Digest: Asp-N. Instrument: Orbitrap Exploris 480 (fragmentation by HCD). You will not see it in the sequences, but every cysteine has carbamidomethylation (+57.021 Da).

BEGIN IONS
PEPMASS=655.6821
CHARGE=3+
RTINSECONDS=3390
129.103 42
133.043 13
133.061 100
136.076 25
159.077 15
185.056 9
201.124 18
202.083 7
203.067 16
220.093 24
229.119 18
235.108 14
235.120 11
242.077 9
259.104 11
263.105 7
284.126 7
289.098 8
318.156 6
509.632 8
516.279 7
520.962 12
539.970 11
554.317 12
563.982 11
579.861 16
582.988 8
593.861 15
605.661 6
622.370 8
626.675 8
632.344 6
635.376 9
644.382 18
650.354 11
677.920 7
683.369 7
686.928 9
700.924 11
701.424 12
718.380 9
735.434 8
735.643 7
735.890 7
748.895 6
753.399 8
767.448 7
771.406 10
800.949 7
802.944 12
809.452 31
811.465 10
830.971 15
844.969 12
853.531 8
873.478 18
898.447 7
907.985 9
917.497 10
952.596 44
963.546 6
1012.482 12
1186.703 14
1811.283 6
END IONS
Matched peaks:
133.061  y1 +N
220.093  y2 +S
229.119  b2 +DL
853.531  b7
952.596  b8 +V
1186.703  b10 +PH
593.861  b10^2
644.382  b11^2 +T
700.924  b12^2 +L
809.452  b14^2 +CG
844.969  b15^2 +A
873.478  b16^2 +G
202.083  y2-H2O
203.067  y2-NH3
259.104  y3-H2O
635.376  b11-H2O^2
907.985  b17-H2O^2
201.124  a2
235.120  internal PH
289.098  internal CGA
133.043  immonium C(cam)
701.424  b12^2+i
Candidate sequences:
  DLIKQRVVPHTLCGAGSN | 99%
Mods: only the fixed ones
Precursor mass error: -0.9 ppm
Explained intensity: 50%
Bond coverage: 10 of 17
Neutral mass: 1964.024 Da
Stretches of unproven order: D1-L2, I3-V7, P9-H10, C13-G14